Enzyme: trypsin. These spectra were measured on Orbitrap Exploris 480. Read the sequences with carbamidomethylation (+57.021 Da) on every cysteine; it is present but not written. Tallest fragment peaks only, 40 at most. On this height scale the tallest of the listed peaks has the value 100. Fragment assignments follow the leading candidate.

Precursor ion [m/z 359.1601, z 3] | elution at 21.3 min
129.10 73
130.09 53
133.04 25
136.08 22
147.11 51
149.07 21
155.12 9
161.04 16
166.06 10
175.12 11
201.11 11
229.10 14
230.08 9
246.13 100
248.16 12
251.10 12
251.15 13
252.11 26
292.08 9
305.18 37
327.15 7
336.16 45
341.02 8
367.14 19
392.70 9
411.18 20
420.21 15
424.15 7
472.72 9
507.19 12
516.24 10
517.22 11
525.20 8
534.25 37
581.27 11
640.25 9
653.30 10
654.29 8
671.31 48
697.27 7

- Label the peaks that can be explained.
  {"129.10": "y1-H2O", "130.09": "y1-NH3", "147.11": "y1", "671.31": "y6", "336.16": "y6^2+", "534.25": "y5", "305.18": "y3", "252.11": "HN internal", "133.04": "Imm-C(cam)", "411.18": "CIH internal", "367.14": "HND internal", "420.21": "y4", "251.15": "IH internal", "248.16": "y2", "517.22": "y5-NH3", "516.24": "y5-H2O", "653.30": "y6-H2O", "230.08": "ND internal", "472.72": "y8^2+", "392.70": "y7^2+", "292.08": "b2", "654.29": "y6-NH3", "327.15": "y6-H2O^2+", "424.15": "HNDG internal"}

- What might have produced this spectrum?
  MCIHNDGTK
Match probability: 99%
Also possible: -